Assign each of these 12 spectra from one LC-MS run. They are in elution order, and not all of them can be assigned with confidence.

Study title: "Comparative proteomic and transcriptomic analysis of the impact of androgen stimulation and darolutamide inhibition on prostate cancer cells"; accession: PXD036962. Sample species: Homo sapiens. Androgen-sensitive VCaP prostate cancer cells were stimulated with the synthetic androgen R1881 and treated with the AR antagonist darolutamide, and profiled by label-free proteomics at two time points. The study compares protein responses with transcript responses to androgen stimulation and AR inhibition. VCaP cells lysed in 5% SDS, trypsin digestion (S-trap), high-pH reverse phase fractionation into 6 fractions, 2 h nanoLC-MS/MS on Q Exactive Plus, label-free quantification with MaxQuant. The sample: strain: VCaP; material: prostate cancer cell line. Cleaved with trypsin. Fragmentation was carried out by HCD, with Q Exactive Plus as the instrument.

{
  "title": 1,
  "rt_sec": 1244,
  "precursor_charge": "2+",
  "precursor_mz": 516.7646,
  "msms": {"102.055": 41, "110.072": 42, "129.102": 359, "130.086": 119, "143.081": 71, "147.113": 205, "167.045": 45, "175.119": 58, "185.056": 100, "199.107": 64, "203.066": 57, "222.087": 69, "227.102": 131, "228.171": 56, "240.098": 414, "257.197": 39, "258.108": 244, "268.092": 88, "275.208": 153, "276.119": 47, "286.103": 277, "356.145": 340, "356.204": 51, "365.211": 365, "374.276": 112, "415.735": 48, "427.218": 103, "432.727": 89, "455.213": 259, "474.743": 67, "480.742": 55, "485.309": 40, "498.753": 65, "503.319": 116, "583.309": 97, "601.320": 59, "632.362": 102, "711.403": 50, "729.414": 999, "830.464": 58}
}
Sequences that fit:
1. (+27.99)-SSTPEEVKK (confidence 85%)
Calculated mass: 1031.5135 Da
Ions assigned:
102.055 → imm(E)
129.102 → y1-H2O
130.086 → y1-NH3
147.113 → y1
185.056 → b2-H2O
199.107 → internal-TP
203.066 → b2
227.102 → internal-PE
228.171 → internal-VK
257.197 → y2-H2O
275.208 → y2
276.119 → a3
286.103 → b3-H2O
356.145 → internal-PEE
356.204 → y6-H2O^2
365.211 → y6^2
374.276 → y3
415.735 → y7^2
455.213 → internal-PEEV
485.309 → y4-H2O
503.319 → y4
583.309 → internal-PEEVK
632.362 → y5
711.403 → y6-H2O
729.414 → y6
830.464 → y7

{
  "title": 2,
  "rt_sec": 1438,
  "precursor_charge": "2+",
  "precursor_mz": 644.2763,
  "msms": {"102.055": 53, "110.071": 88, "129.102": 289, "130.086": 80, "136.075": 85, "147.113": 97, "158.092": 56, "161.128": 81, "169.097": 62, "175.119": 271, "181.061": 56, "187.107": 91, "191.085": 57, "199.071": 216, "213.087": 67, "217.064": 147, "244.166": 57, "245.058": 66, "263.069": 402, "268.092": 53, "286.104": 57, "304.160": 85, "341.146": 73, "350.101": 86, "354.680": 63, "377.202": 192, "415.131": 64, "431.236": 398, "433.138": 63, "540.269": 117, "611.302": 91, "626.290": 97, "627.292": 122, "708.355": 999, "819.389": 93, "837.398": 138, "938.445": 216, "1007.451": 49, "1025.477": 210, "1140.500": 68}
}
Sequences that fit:
1. M(+15.99)DSTEPAYSE(+14.02)K (confidence 90%)
Calculated mass: 1286.5336 Da
Ions assigned:
102.055 → imm(E)
129.102 → y1-H2O
130.086 → y1-NH3
136.075 → imm(Y)
147.113 → y1
169.097 → internal-PA
199.071 → b2-CH4SO
245.058 → b2-H2O
263.069 → b2
286.104 → b3-CH4SO
350.101 → b3
354.680 → y6^2
377.202 → y3
433.138 → b4-H2O
540.269 → y4
611.302 → y5
708.355 → y6
819.389 → y7-H2O
837.398 → y7
938.445 → y8
1025.477 → y9
1140.500 → y10

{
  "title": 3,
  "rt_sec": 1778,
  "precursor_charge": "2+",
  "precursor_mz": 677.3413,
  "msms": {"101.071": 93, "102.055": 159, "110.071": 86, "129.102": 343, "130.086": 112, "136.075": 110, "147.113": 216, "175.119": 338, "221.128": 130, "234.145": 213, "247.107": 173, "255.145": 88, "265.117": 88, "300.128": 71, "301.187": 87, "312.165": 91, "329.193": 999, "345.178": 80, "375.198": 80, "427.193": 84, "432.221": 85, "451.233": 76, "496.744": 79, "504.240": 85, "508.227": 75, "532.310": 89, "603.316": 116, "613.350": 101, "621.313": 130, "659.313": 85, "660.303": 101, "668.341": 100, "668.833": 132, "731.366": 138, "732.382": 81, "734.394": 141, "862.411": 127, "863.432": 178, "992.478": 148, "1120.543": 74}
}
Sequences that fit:
1. (+27.99)-RDHALLEEQSK (confidence 70%)
Ions assigned:
101.071 → imm(Q)
102.055 → imm(E)
110.071 → imm(H)
129.102 → y1-H2O
130.086 → y1-NH3
147.113 → y1
234.145 → y2
300.128 → b2
345.178 → y3-NH3
432.221 → b7^2
496.744 → b8^2
508.227 → b4
621.313 → b5
668.341 → prec-H2O^2
668.833 → prec-NH3^2
734.394 → b6
863.432 → b7
992.478 → b8
1120.543 → b9

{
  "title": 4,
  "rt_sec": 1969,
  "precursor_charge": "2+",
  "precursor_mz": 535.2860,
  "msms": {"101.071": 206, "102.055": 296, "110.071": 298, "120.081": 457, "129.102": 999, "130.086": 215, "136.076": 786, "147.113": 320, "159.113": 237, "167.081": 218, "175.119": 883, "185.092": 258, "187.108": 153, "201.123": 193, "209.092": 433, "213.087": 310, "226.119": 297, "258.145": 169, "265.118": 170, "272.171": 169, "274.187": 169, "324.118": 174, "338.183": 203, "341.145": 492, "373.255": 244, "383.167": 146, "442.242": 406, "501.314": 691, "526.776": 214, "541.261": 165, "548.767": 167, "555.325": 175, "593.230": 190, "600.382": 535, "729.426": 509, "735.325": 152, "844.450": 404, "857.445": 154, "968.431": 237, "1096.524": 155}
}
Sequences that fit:
1. KD(-18.01)DEVQVVR (confidence 85%)
Calculated mass: 1068.5564 Da
Ions assigned:
101.071 → imm(Q)
102.055 → imm(E)
175.119 → y1
209.092 → b2-NH3
226.119 → b2
274.187 → y2
324.118 → b3-NH3
341.145 → b3
373.255 → y3
501.314 → y4
526.776 → prec-NH3^2
600.382 → y5
729.426 → y6
844.450 → y7

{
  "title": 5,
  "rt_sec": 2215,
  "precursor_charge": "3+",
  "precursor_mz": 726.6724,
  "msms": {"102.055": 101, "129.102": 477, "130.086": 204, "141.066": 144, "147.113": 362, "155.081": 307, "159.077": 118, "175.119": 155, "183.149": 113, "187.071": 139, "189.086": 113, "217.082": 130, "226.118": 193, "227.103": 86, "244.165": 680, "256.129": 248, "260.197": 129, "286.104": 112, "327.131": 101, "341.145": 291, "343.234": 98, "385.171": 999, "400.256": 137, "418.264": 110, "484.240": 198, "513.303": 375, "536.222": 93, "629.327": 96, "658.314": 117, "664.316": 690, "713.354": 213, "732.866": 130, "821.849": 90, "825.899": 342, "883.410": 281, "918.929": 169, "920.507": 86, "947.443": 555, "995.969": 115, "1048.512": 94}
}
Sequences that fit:
1. ADPGADGEASRDDGATSSVSALK selected as M+1 (confidence 90%)
Calculated mass: 2175.9880 Da
Ions assigned:
102.055 → imm(E)
129.102 → y1-H2O
130.086 → y1-NH3
147.113 → y1
159.077 → a2
187.071 → b2
226.118 → internal-PGA
256.129 → a3
260.197 → y2
341.145 → b4
400.256 → y4-H2O
418.264 → y4
664.316 → y21^3
732.866 → y15^2
825.899 → y17^2
883.410 → y18^2
918.929 → y19^2
920.507 → y10
947.443 → y20^2
995.969 → y21^2

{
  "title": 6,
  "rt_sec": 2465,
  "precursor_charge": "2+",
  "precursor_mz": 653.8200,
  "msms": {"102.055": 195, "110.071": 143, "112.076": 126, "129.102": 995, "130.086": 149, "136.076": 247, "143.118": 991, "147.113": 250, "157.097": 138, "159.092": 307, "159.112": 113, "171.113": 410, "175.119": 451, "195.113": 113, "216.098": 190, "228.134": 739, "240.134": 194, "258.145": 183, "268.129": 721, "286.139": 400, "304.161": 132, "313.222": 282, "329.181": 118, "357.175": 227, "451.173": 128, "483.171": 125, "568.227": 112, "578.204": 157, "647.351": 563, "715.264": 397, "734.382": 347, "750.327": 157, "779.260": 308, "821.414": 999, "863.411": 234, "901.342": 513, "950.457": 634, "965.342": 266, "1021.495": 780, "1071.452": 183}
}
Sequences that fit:
1. (+27.99)-KEAESSPFVER (confidence 75%)
2. K(+27.99)EAESSPFVER (confidence 10%)
Ions assigned (top candidate):
102.055 → imm(E)
129.102 → a1
157.097 → b1
175.119 → y1
258.145 → a2
268.129 → b2-H2O
286.139 → b2
304.161 → y2
329.181 → a3
357.175 → b3
647.351 → y5
734.382 → y6
821.414 → y7
950.457 → y8
1021.495 → y9

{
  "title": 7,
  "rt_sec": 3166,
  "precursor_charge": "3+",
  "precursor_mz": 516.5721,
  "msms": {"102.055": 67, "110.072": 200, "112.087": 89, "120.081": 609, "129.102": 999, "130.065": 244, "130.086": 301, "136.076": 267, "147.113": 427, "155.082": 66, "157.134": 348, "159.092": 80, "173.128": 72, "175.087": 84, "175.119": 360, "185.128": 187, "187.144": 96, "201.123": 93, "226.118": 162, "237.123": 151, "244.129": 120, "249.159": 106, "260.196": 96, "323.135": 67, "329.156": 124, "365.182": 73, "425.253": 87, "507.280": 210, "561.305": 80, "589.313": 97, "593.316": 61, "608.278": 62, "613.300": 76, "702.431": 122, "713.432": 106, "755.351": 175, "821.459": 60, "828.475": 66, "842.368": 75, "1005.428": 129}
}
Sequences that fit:
1. IADDKYNDTFW(+31.99)K (confidence 90%)
Calculated mass: 1546.6940 Da
Ions assigned:
120.081 → imm(F)
129.102 → y1-H2O
130.086 → y1-NH3
136.076 → imm(Y)
147.113 → y1
157.134 → a2
159.092 → imm(W)
185.128 → b2
365.182 → y2
613.300 → y4
842.368 → y6
1005.428 → y7

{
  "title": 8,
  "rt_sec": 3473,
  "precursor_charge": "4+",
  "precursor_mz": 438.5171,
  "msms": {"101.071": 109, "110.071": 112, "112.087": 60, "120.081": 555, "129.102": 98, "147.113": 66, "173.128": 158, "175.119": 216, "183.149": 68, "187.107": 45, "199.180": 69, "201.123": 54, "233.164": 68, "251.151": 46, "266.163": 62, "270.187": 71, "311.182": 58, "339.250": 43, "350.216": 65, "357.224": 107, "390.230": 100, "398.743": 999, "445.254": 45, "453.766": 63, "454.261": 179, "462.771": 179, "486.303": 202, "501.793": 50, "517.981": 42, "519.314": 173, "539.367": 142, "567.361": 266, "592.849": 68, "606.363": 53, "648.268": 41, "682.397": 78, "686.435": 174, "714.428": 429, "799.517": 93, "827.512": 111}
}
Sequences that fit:
1. SLRPIFLQPGRPLTR (confidence 99%)
Calculated mass: 1750.0366 Da
Ions assigned:
101.071 → imm(Q)
112.087 → imm(R-NH3)
120.081 → imm(F)
173.128 → a2
175.119 → y1
201.123 → b2
266.163 → y7^3
311.182 → internal-PGR
350.216 → y6^2
357.224 → b3
390.230 → y7-NH3^2
398.743 → y7^2
453.766 → y8-H2O^2
454.261 → y8-NH3^2
462.771 → y8^2
486.303 → y4
519.314 → y9^2
539.367 → a5
567.361 → b5
592.849 → y10^2
682.397 → y6-NH3
686.435 → a6
714.428 → b6
799.517 → a7
827.512 → b7

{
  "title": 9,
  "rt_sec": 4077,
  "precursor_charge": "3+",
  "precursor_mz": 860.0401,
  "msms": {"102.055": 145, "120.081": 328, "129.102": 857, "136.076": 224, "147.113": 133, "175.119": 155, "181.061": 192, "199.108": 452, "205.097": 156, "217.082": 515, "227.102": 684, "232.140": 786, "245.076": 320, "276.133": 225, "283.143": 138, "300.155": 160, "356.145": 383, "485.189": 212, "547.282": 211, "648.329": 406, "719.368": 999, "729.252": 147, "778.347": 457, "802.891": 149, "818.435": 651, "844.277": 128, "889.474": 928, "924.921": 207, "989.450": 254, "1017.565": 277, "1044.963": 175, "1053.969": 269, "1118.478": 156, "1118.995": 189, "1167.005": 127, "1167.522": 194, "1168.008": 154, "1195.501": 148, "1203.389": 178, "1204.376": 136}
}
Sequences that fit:
1. DEPEEEEDDEDDLKAVATSLDGR selected as M+1 (confidence 99%)
Calculated mass: 2576.0886 Da
Ions assigned:
102.055 → imm(E)
175.119 → y1
199.108 → internal-EP-CO
217.082 → a2
227.102 → internal-EP
232.140 → y2
245.076 → b2
356.145 → internal-EPE
485.189 → internal-EPEE
547.282 → y5
648.329 → y6
719.368 → y7
729.252 → b6
778.347 → y21^3
802.891 → y15^2
818.435 → y8
889.474 → y9
924.921 → y17^2
989.450 → y18^2
1017.565 → y10
1044.963 → y19-H2O^2
1053.969 → y19^2
1118.478 → y20^2
1167.005 → y21^2

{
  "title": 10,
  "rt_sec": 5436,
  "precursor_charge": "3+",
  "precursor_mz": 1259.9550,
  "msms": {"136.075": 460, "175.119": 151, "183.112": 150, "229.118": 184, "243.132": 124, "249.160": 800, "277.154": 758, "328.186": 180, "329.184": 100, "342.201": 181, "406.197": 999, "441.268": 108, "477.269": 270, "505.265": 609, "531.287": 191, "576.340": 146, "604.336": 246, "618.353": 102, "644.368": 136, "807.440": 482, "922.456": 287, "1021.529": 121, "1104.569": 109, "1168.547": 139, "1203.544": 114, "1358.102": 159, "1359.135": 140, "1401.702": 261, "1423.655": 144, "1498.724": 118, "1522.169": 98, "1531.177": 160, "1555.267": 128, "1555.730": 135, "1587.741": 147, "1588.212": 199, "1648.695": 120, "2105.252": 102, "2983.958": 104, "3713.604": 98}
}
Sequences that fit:
1. YLEVVLNTLQQASQAQ(+0.98)VDKSDYDM(+15.99)VDYLNELR (confidence 40%)
2. YLEVVLNTLQQASQ(+0.98)AQVDKSDYDM(+15.99)VDYLNELR (confidence 35%)
Ions assigned (top candidate):
136.075 → imm(Y)
175.119 → y1
229.118 → internal-EV
243.132 → internal-LE
249.160 → a2
277.154 → b2
328.186 → internal-EVV
342.201 → internal-LEV
406.197 → b3
441.268 → internal-LEVV
477.269 → a4
505.265 → b4
531.287 → y4
576.340 → a5
604.336 → b5
644.368 → y5
807.440 → y6
922.456 → y7
1021.529 → y8
1104.569 → y9-CH4SO
1168.547 → y9
1203.544 → y20^2
1358.102 → y23-H2O^2
1423.655 → y24^2
1531.177 → y26^2
1587.741 → y27^2
1648.695 → y13

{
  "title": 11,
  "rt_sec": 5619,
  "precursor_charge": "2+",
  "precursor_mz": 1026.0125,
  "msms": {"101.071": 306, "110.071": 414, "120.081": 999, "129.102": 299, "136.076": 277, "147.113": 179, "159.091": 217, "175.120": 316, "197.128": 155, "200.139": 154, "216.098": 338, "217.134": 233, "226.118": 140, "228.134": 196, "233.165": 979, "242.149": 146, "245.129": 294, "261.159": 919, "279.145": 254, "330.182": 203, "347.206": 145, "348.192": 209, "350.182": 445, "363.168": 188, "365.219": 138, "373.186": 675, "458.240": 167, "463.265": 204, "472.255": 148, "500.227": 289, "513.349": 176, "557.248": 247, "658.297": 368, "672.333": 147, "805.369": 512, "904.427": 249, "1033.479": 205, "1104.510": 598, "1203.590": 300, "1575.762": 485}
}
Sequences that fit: no peptide assigned

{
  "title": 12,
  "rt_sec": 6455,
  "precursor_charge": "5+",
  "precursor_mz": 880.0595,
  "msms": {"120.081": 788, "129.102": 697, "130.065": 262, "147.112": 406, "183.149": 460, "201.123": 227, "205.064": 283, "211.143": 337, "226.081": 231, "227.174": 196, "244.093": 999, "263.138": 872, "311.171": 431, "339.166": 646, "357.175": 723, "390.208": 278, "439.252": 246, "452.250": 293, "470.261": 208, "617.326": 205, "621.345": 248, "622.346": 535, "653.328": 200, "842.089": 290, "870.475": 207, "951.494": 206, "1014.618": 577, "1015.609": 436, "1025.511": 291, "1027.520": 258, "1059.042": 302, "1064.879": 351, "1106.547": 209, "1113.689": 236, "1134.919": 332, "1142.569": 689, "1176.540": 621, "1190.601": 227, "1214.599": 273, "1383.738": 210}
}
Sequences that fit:
1. ENILFGM(+15.99)GNPLLDISAVVDKDFLDKYSLKPNDQILAEDK selected as M+2 (confidence 85%)
2. ENILFGM(+15.99)GN(+0.98)PLLDISAVVDKDFLDKYSLKPNDQILAEDK selected as M+1 (confidence 5%)
Calculated mass: 4393.2403 Da
Ions assigned (top candidate):
120.081 → imm(F)
129.102 → y1-H2O
147.112 → y1
183.149 → internal-PL-CO
201.123 → internal-IS
205.064 → internal-GM(+15.99)
211.143 → internal-PL
226.081 → b2-H2O
227.174 → internal-IL
244.093 → b2
339.166 → b3-H2O
357.175 → b3
439.252 → internal-PLLD
452.250 → b4-H2O
470.261 → b4
617.326 → b5
1027.520 → y9-H2O
1064.879 → y28^3
1134.919 → y30^3
1142.569 → y10
1190.601 → y20^2
1383.738 → y12